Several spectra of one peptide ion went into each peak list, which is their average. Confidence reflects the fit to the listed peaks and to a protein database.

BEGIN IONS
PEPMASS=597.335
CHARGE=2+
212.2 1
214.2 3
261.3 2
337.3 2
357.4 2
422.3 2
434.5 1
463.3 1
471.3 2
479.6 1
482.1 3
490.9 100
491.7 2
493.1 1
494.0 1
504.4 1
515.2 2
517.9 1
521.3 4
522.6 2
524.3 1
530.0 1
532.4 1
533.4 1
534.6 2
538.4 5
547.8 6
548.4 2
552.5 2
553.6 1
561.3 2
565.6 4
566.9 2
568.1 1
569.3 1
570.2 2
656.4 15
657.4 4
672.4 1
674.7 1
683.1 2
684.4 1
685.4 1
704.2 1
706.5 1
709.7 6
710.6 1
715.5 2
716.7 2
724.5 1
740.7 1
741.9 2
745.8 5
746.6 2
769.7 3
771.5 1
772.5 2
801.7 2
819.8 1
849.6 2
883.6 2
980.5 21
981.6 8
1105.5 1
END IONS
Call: VNPNIANNPLK
Certainty: 99%
Explained intensity: 64% | Bonds covered: 4 of 10 | Organism: Schizosaccharomyces pombe
Fragment matches:
mz,ion
656.4,y6+
769.7,y7+
980.5,y9+
490.9,y9++
547.8,y10++
214.2,b2+
538.4,b5+
521.3,b5-NH3+
657.4,y6+ 13C
981.6,y9+ 13C

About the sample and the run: Species of origin: Schizosaccharomyces pombe. The spectra were recorded with CID fragmentation. Expect fragment mass errors of up to 0.5 m/z.